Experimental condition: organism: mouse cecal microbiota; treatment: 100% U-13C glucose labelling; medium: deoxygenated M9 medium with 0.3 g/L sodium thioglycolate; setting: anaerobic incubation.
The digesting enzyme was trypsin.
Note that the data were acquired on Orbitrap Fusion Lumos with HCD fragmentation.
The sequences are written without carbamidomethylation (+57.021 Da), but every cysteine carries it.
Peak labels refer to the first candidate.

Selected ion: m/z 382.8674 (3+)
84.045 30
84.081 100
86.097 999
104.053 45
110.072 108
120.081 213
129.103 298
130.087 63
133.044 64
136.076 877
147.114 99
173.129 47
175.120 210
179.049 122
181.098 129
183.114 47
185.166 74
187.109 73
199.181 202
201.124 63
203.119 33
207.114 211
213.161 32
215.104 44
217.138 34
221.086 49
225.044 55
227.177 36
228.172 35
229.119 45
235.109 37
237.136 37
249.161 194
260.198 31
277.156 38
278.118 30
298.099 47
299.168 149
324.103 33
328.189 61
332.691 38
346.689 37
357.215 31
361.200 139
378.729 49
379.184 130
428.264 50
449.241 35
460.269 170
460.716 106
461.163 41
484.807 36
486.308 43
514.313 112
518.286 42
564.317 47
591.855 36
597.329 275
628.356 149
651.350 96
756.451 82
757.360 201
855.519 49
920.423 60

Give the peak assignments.
y1 +R (175.12), y2 +W (361.20), y3 +V (460.27), y4 +H (597.33), y4++ (299.17), y5 +C (757.36), y5++ (379.18), y6 +Y (920.42), y6++ (460.72), b2 +II (227.18), a2 (199.18), HV internal (237.14), IY-CO internal (249.16), IY internal (277.16), CH internal (298.10), YC internal (324.10), YCH internal (461.16), Imm-L/I (86.10), Imm-H (110.07), Imm-C(cam) (133.04), Imm-Y (136.08)

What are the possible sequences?
IIYCHVWR
Confidence: high
Also possible: none